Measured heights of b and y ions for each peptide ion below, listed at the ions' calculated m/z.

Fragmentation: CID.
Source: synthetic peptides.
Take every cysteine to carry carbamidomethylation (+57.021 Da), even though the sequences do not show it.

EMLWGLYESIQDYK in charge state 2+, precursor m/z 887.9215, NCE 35
261.090 3 b(2)
310.176 10 y(2)
374.174 11 b(3)
425.203 14 y(3)
441.714 1 y(7)++
553.262 23 y(4)
560.254 12 b(4)
617.275 7 b(5)
666.346 14 y(5)
701.338 24 y(11)++
730.359 23 b(6)
753.378 48 y(6)
757.880 22 y(12)++
823.400 7 y(13)++
882.420 4 y(7)
893.423 4 b(7)
1022.465 17 b(8)
1045.484 100 y(8)
1109.497 8 b(9)
1158.568 19 y(9)
1215.589 92 y(10)
1222.581 9 b(10)
1350.640 9 b(11)
1401.668 28 y(11)
1465.667 6 b(12)
1514.753 4 y(12)
1628.730 5 b(13)

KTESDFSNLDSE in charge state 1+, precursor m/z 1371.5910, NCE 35
561.251 50 b(5)
577.246 17 y(5)
664.278 17 y(6)
708.320 28 b(6)
795.352 28 b(7)
811.347 11 y(7)
909.395 28 b(8)
1013.406 6 y(9)
1022.479 50 b(9)
1137.506 100 b(10)
1224.538 11 b(11)
1243.496 28 y(11)

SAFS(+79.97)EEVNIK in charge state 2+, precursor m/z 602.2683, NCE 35
260.197 7 y(2)
306.145 5 b(3)
374.240 33 y(3)
473.143 21 b(4)
523.234 100 y(8)++
558.752 22 y(9)++
731.228 14 b(6)
830.297 6 b(7)
898.392 19 y(7)
944.340 6 b(8)
1045.460 7 y(8)
1057.424 11 b(9)

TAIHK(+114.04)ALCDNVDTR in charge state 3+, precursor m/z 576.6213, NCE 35
173.092 4 b(2)
175.119 2 y(1)
245.635 2 y(4)++
276.167 100 y(2)
286.176 2 b(3)
368.709 4 b(6)++
391.194 37 y(3)
423.235 7 b(4)
425.251 23 b(7)++
440.185 21 y(7)++
490.262 21 y(4)
496.727 16 y(8)++
505.266 34 b(8)++
532.245 5 y(9)++
562.779 20 b(9)++
604.305 23 y(5)
619.801 10 b(10)++
653.314 15 y(10)++
665.373 7 b(5)
669.335 45 b(11)++
719.332 41 y(6)
721.844 37 y(11)++
726.849 95 b(12)++
736.410 12 b(6)
777.372 2 b(13)++
778.386 26 y(12)++
813.904 2 y(13)++
849.494 17 b(7)
879.362 31 y(7)
992.447 4 y(8)
1009.525 3 b(8)
1124.552 2 b(9)

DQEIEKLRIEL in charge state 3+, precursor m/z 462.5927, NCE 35
244.093 20 b(2)
373.135 7 b(3)
374.229 3 y(3)
386.258 10 y(6)++
486.219 2 b(4)
506.775 6 b(8)++
507.321 28 y(8)++
530.330 4 y(4)
563.317 28 b(9)++
571.843 100 y(9)++
615.262 2 b(5)
627.838 56 b(10)++
635.872 4 y(10)++
643.414 4 y(5)
771.509 1 y(6)

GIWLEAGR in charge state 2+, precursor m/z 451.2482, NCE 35
171.113 8 b(2)
175.119 2 y(1)
232.140 7 y(2)
303.178 16 y(3)
357.192 23 b(3)
366.195 100 y(6)++
422.737 7 y(7)++
432.220 59 y(4)
470.276 20 b(4)
545.304 26 y(5)
599.319 12 b(5)
670.356 5 b(6)
727.377 1 b(7)
731.383 37 y(6)

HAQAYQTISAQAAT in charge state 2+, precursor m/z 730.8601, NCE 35
390.198 3 y(4)
408.199 2 b(4)
457.230 1 b(8)++
461.235 2 y(5)
500.746 1 b(9)++
548.267 18 y(6)
571.262 4 b(5)
600.294 5 b(11)++
635.812 54 b(12)++
661.352 3 y(7)
671.331 100 b(13)++
699.321 8 b(6)
762.399 3 y(8)
800.369 3 b(7)
890.458 3 y(9)
913.453 58 b(8)
1000.485 6 b(9)
1053.521 3 y(10)
1071.522 9 b(10)
1199.580 9 b(11)
1270.617 3 b(12)

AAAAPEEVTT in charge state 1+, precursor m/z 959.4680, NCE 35
511.251 3 b(6)
640.294 15 b(7)
675.320 53 y(6)
739.362 100 b(8)
746.357 18 y(7)
817.394 8 y(8)
840.410 55 b(9)

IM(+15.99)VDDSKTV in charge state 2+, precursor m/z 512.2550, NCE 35
219.134 13 y(2)
261.127 38 b(2)
347.229 4 y(3)
360.195 16 b(3)
382.195 1 y(7)++
403.192 3 b(7)++
434.261 21 y(4)
453.715 20 b(8)++
455.713 14 y(8)++
475.222 7 b(4)
549.288 8 y(5)
590.249 16 b(5)
664.315 31 y(6)
677.281 6 b(6)
763.383 100 y(7)
805.376 22 b(7)
906.424 3 b(8)
910.419 7 y(8)